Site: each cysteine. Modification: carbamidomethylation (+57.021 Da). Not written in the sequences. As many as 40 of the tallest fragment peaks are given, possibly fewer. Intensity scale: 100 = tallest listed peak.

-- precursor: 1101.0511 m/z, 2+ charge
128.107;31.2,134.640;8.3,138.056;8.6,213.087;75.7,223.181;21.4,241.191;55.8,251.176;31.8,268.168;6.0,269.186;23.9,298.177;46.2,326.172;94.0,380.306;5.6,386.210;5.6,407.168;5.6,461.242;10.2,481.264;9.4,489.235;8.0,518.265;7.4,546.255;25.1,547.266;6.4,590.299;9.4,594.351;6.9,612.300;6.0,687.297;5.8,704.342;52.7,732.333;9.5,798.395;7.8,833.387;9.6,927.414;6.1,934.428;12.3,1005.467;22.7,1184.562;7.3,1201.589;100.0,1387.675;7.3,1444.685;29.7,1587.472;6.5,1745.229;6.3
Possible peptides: {"(ac)-LLPDIYGWPVATENWEQK": 0.85}
Chemical formula: C104H149N23O30 | Calculated mass: 2200.0841 Da | Error: +1.6 ppm | Cleavages seen: 11 of 17 | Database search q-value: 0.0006 | Organism: Homo sapiens | Measured neutral mass: 2200.088 Da
Peak annotations:
  128.107 a1
  213.087 int PD
  241.191 a2
  251.176 b2-H2O
  268.168 int PVA
  269.186 b2
  326.172 int LPD
  386.210 y3-H2O
  481.264 b4
  489.235 int PDIY
  546.255 int PDIYG
  590.299 y4
  594.351 b5
  612.300 int PVATEN
  687.297 y5-NH3
  704.342 y5
  732.333 int PDIYGW
  833.387 y6
  934.428 y7
  1005.467 y8
  1184.562 y10-NH3
  1201.589 y10
  1387.675 y11
  1444.685 y12

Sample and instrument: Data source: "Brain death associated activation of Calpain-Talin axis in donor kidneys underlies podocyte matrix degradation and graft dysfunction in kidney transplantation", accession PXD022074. The sample comes from Homo sapiens. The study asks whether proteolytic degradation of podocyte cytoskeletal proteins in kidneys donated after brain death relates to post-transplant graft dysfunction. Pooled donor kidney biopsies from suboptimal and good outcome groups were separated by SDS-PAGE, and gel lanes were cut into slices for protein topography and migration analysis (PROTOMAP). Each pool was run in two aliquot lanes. Sample details: run type: fraction series; material: kidney cortex biopsy, pooled; fraction: gel slice 08. Digestion was done with trypsin. Instrument | Q Exactive HF.